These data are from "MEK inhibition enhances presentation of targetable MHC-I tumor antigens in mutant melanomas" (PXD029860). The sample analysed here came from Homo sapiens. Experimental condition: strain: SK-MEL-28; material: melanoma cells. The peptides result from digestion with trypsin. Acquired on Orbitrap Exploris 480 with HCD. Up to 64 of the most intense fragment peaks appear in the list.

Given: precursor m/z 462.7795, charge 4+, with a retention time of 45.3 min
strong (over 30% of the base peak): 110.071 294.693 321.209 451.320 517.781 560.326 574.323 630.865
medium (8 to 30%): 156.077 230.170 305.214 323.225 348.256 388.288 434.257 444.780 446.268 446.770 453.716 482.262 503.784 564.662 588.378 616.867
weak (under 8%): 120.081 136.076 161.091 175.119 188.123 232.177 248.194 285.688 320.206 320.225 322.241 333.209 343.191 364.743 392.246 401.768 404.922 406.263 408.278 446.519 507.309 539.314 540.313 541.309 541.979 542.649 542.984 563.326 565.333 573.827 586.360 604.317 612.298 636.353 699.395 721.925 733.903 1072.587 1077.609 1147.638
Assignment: [TMTpro]-TTEGRNALIHK[TMTpro]
How sure: 99%
Mods: a TMTpro tag on the N-terminus and a TMTpro tag on K11; Chemical formula: C68[13C]14H140N20[15N]4O23; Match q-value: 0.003; Protein's organism: Homo sapiens; Observed mass: 1847.089 Da; Specificity: one end was not made by the enzyme
Assignments: 110.071 (imm(H)), 294.693 (y2++), 305.214 (tag ion), 404.922 (y8+++), 406.263 (b1), 451.320 (y1), 482.262 (b6++), 507.309 (b2), 517.781 (b7++), 574.323 (b8++), 588.378 (y2), 630.865 (b9++), 636.353 (b3), 699.395 (b10++), 721.925 (y10++), 1147.638 (b8)